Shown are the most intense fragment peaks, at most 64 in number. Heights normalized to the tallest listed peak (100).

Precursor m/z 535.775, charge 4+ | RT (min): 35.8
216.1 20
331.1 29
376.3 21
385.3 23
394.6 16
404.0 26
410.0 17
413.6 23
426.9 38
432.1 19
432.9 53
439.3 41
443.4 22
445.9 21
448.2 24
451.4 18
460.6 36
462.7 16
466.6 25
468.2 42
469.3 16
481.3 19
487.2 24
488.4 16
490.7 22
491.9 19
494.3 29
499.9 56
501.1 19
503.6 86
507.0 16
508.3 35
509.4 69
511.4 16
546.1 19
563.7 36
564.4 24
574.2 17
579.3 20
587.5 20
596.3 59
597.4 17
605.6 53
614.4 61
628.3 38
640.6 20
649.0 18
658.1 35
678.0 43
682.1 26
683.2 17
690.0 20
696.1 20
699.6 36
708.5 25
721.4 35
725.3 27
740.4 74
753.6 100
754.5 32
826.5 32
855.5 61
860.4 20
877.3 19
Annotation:
468.2 y4
596.3 y5
725.3 y6
826.5 y7
678.0 y12^2
385.3 b3
443.4 b8^2
499.9 b9^2
563.7 b10^2
614.4 b11^2
658.1 b12^2
708.5 b13^2
216.1 y2-H2O
649.0 b12-H2O^2
628.3 b5 or y11^2
469.3 y4 13C
597.4 y5 13C
Proposed sequence: LRDDKTGVIQTSTEQSFSK
How sure: 0.99
Modified residues: none | Matched intensity: 29% | Bond coverage: 10 of 18 | Protein match: Microtubule-associated protein 2 (Map2, P20357) | Protein positions: 461-479 | Species: Mus musculus

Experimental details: The study covers Mus musculus and Rattus norvegicus. Protease: trypsin. Precursor fragmentation: CID. Fragment tolerance: 0.5 m/z.